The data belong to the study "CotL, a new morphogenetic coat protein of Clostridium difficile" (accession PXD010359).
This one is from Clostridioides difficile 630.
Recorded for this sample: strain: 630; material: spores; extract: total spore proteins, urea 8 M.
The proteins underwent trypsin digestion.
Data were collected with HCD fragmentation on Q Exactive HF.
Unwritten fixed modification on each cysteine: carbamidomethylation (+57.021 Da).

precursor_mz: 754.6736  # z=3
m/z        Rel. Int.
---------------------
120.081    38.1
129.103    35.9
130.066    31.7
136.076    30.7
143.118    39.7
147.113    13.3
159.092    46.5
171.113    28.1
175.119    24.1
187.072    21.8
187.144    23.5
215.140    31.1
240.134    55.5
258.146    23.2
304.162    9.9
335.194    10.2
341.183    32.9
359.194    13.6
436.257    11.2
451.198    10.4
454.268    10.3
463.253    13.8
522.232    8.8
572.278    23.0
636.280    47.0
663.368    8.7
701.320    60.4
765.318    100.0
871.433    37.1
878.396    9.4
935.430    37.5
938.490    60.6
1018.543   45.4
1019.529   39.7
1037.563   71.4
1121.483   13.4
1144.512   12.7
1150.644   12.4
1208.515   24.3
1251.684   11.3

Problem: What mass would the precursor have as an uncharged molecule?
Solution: By the relation M = (m/z − 1.00728) × 3, M is 2260.999 Da.

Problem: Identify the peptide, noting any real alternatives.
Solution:
1. VASVFGSYGWSGEGIENAM(ox)ER [0.99]

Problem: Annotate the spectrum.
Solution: 765.318 is y(6); 701.320 is y(6)-64; 240.134 is b(3)-18; 636.280 is y(5); 159.092 is immonium W; 143.118 is a(2); 120.081 is immonium F; 935.430 is y(8); 871.433 is y(8)-64; 136.076 is immonium Y; 171.113 is b(2); 1208.515 is y(11); 175.119 is y(1); 258.146 is b(3); 572.278 is y(5)-64; 187.072 is internal GE; 1121.483 is y(10); 451.198 is y(3); 304.162 is y(2); 878.396 is y(7); 522.232 is y(4)

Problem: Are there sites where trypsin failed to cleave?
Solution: Missed cleavages: none.

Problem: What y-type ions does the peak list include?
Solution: y1, y2, y3, y4, y5, y6, y7, y8, y10 and y11.

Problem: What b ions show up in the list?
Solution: b2 and b3.